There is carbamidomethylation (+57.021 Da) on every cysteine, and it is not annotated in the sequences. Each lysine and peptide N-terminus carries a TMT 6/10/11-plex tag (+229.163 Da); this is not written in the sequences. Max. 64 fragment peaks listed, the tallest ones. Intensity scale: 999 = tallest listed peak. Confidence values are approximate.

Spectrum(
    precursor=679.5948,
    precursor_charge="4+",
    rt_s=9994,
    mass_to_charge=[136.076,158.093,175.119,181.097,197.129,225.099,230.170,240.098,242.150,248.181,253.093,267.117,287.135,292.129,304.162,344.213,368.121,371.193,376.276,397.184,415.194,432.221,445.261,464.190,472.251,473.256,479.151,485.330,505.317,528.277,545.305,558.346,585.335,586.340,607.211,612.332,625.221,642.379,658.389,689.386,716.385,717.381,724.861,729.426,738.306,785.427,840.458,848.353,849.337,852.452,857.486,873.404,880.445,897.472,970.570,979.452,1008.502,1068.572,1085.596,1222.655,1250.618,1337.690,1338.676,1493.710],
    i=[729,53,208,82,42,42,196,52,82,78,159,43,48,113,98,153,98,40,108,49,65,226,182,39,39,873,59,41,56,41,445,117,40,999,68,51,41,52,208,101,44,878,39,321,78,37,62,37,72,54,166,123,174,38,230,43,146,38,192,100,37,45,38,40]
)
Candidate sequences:
- NELMYQLEQDHDLQAILQER, 99%
Molecular formula: C114[13C]4H188N31[15N]O39S; Theoretical neutral mass: 2714.3537 Da; Error: -1.3 ppm; Explained intensity: 85%; Precursor neutral mass: 2714.350 Da; Order not shown by the fragments: L7-Q9
Fragment ions: 136.076 -> imm. Y | 158.093 -> y1-NH3 | 175.119 -> y1 | 225.099 -> int DH-CO | 230.170 -> intact tag | 242.150 -> int QL | 253.093 -> int DH | 287.135 -> y2-NH3 | 292.129 -> int YQ | 304.162 -> y2 | 344.213 -> b1 | 368.121 -> int DHD | 371.193 -> int QLE | 415.194 -> y3-NH3 | 432.221 -> y3 | 445.261 -> a2 | 473.256 -> b2 | 528.277 -> y4-NH3 | 545.305 -> y4 | 558.346 -> a3 | 586.340 -> b3 | 658.389 -> y5 | 689.386 -> a4 | 717.381 -> b4 | 724.861 -> y12-NH3^2+ | 729.426 -> y6 | 840.458 -> y7-NH3 | 852.452 -> a5 | 857.486 -> y7 | 873.404 -> b12^2+ | 880.445 -> b5 | 970.570 -> y8 | 1008.502 -> b6 | 1068.572 -> y9-NH3 | 1085.596 -> y9 | 1222.655 -> y10 | 1337.690 -> y11 | 1493.710 -> b10

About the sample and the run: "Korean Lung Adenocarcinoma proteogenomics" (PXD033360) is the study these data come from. The sample was taken from Homo sapiens. Conditions of this sample: material: lung tissue; clinical group: never-smoker lung adenocarcinoma without EGFR or ALK alteration; extract: tryptic peptides, high-pH reversed-phase fraction, global proteome; fraction: 1. Proteolytic enzyme: trypsin. The fragmentation method was HCD, and the measurements were made on Q Exactive.